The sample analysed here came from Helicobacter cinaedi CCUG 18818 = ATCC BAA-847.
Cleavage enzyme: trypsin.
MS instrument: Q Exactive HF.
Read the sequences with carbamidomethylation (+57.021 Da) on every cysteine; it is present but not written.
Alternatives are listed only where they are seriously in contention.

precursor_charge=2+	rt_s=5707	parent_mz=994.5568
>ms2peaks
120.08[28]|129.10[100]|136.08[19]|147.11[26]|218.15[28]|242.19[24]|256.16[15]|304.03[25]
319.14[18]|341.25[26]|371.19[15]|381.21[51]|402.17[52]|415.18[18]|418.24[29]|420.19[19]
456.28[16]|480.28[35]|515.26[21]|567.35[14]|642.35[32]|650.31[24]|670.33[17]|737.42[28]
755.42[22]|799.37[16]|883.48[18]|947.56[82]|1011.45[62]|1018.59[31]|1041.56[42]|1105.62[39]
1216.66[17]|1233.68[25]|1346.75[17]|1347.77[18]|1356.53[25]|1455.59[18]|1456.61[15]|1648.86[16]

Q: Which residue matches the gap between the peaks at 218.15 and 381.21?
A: The gap equals 163.06 and corresponds to tyrosine (Y), which has a residue mass of 163.06.

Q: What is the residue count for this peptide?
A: Peptide length = 19 residues.

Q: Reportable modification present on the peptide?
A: Nope.

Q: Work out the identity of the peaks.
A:
m/z 129.10: y1-H2O+
m/z 947.56: y9+
m/z 381.21: y3+
m/z 1041.56: b10+
m/z 1105.62: y11+
m/z 480.28: y4+
m/z 642.35: b6+
m/z 1018.59: y10+
m/z 218.15: y2+
m/z 737.42: y7+
m/z 341.25: b3+
m/z 147.11: y1+
m/z 1233.68: y12+
m/z 242.19: b2+
m/z 755.42: b7+
m/z 136.08: imm Y
m/z 1347.77: y13+ isotope
m/z 883.48: b8+
m/z 415.18: internal DGEL
m/z 1346.75: y13+
m/z 1216.66: y12-NH3+
m/z 456.28: b4+
m/z 371.19: internal ELQ
m/z 567.35: internal PIGSIV

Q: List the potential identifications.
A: IKVDGELQSAPIGSIVYAK
Conf.: very high, 99%

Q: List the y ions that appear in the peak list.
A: y1, y2, y3, y4, y7, y9, y10, y11, y12 and y13.

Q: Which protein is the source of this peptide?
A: SH3b domain-containing protein (HCBAA847_0417, A0AAI8QGE8), residues 354 to 372 (shared; other genes: 1).